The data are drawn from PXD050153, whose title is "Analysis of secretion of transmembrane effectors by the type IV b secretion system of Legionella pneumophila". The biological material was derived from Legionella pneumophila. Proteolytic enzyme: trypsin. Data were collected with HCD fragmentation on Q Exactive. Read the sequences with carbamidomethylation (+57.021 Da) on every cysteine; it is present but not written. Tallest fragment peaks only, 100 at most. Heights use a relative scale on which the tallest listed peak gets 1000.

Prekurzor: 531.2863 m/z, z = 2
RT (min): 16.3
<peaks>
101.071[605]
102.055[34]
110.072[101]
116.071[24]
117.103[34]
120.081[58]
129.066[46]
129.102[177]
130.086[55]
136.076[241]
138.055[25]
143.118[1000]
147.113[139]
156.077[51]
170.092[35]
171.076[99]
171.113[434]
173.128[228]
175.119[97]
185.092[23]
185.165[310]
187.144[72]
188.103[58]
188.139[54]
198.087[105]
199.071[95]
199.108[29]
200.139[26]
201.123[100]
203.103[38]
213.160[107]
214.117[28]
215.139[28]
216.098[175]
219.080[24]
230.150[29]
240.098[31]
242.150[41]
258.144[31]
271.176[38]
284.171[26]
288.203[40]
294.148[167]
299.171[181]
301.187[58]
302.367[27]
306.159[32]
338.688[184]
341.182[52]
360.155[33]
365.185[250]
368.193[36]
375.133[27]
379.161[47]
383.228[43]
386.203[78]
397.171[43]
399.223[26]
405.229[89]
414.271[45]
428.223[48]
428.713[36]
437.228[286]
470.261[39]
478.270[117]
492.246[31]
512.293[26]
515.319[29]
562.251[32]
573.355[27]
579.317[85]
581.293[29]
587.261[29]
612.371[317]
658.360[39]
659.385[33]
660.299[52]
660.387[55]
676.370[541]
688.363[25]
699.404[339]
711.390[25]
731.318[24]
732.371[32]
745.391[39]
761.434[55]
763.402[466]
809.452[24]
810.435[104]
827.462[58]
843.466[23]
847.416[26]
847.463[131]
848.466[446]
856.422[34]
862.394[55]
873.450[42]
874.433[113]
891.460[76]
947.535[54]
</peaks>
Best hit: GLQSPTLAM[Oxidation]K
ID confidence: almost certain
Other contenders: none found
PTMs: oxidation on M9
Bond coverage: 8 of 9
Precursor neutral mass: 1060.558 Da
Assignments:
101.07 imm. Q
129.10 y1-H2O
130.09 y1-NH3
143.12 a2
147.11 y1
171.11 b2
185.09 internal SP
187.14 internal TL-CO
188.10 internal QS-CO
198.09 internal QS-H2O
199.11 internal PT
215.14 internal TL
216.10 internal QS
219.08 internal AM[Oxidation]
230.15 y2-CH4SO
242.15 internal LQ
271.18 a3
294.15 y2
299.17 b3
301.19 y3-CH4SO
338.69 y6++
365.19 y3
368.19 b4-H2O
383.23 internal PTLA
386.20 b4
399.22 internal SPTL
414.27 y4-CH4SO
437.23 y8-H2O++
478.27 y4
515.32 y5-CH4SO
579.32 y5
612.37 y6-CH4SO
658.36 y6-H2O
676.37 y6
699.40 y7-CH4SO
745.39 y7-H2O
763.40 y7
827.46 y8-CH4SO
873.45 y8-H2O
874.43 y8-NH3
891.46 y8